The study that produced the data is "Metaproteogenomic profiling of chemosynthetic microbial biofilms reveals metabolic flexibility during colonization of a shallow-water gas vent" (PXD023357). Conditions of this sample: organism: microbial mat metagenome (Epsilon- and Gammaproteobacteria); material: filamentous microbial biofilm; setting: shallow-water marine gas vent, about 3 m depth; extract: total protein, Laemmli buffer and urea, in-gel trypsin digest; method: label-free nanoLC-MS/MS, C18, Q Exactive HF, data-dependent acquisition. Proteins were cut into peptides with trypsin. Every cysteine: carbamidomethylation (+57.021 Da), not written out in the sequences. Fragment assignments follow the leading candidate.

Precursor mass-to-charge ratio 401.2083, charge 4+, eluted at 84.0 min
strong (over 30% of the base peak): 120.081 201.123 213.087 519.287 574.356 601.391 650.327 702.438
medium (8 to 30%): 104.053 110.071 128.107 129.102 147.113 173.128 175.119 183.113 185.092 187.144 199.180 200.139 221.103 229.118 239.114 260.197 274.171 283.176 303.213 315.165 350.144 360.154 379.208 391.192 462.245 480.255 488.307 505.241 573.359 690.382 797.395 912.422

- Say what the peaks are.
  - imm M, 104.05
- imm H, 110.07
- imm F, 120.08
- y1-H2O, 129.10
- y1, 147.11
- y2, 303.21
- internal PDF, 360.15
- b3, 379.21
- b4-H2O, 462.25
- b4, 480.26
- y8 2+, 505.24
- y4, 519.29
- y5, 650.33
- y6, 797.40
- y7, 912.42

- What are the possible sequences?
  LQHTLPDFMTDRK (confidence 99%)

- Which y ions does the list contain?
  y1, y2, y4, y5, y6, y7 and y8.

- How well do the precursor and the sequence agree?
  With a calculated m/z of 401.2081, the error comes to +0.6 ppm.

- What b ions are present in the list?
  b3 and b4.

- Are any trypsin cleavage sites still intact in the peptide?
  1 in total, after R12.